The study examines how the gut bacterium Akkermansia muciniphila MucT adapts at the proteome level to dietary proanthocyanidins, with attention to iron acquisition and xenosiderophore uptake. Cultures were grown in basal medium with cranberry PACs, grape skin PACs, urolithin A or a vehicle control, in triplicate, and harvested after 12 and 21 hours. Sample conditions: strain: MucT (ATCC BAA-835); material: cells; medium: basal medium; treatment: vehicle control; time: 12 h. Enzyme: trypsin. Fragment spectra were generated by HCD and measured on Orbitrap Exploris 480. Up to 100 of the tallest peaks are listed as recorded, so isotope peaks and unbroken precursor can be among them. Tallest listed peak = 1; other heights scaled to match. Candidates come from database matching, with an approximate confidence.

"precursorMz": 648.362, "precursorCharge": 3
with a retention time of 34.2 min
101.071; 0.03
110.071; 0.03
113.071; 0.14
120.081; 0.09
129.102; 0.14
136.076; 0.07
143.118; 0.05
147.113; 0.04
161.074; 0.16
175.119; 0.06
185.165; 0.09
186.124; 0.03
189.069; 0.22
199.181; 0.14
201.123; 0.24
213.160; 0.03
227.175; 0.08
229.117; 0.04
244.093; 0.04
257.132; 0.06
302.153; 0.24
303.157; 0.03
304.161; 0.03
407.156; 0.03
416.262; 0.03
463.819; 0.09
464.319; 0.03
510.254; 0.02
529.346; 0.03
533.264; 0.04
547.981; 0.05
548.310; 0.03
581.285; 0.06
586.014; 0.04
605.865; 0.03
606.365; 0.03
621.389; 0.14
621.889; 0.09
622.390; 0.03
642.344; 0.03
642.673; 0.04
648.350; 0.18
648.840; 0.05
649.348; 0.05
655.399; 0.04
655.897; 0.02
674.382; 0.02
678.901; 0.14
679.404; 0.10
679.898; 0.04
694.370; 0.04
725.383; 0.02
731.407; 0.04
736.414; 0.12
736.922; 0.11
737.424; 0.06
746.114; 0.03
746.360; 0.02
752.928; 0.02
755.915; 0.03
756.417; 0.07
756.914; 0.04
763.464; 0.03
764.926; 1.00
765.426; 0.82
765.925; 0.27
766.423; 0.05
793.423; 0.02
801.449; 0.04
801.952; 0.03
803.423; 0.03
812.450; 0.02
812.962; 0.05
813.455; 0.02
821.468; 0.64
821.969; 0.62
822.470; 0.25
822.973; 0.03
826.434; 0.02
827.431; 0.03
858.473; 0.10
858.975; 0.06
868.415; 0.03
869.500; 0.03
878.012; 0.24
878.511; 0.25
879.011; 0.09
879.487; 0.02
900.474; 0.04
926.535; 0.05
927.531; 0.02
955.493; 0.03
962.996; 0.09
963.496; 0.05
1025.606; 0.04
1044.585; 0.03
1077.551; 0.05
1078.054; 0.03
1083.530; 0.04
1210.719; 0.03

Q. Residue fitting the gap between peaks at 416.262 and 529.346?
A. Taking the difference yields 113.084, in agreement with leucine or isoleucine (L/I), residue mass 113.084.

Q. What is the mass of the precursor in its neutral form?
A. 1942.064 Da, obtained as 3 × (m/z − 1.00728).

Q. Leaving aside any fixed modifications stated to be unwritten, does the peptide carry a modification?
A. None to report.

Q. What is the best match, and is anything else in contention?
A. GMLLGDDSLDRLKLGIAR
Confidence: 99%

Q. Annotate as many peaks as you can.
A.
m/z 161.074: a2
m/z 175.119: y1
m/z 189.069: b2
m/z 199.181: internal LL-28
m/z 201.123: internal SL
m/z 227.175: internal LL
m/z 229.117: internal LD
m/z 302.153: b3
m/z 303.157: b3 iso1
m/z 416.262: y4
m/z 463.819: y8(2+)
m/z 464.319: y8(2+) iso1
m/z 529.346: y5
m/z 547.981: y15(3+)
m/z 621.389: y11(2+)
m/z 621.889: y11(2+) iso1
m/z 622.390: y11(2+) iso2
m/z 678.901: y12(2+)
m/z 679.404: y12(2+) iso1
m/z 736.414: y13(2+)
m/z 736.922: y13(2+) iso1
m/z 737.424: y13(2+) iso2
m/z 756.417: y14-17(2+)
m/z 756.914: y14-17(2+) iso1
m/z 764.926: y14(2+)
m/z 765.426: y14(2+) iso1
m/z 765.925: y14(2+) iso2
m/z 766.423: y14(2+) iso3
m/z 812.962: y15-17(2+)
m/z 821.468: y15(2+)
m/z 821.969: y15(2+) iso1
m/z 822.470: y15(2+) iso2
m/z 822.973: y15(2+) iso3
m/z 869.500: y16-17(2+)
m/z 878.012: y16(2+)
m/z 878.511: y16(2+) iso1
m/z 879.011: y16(2+) iso2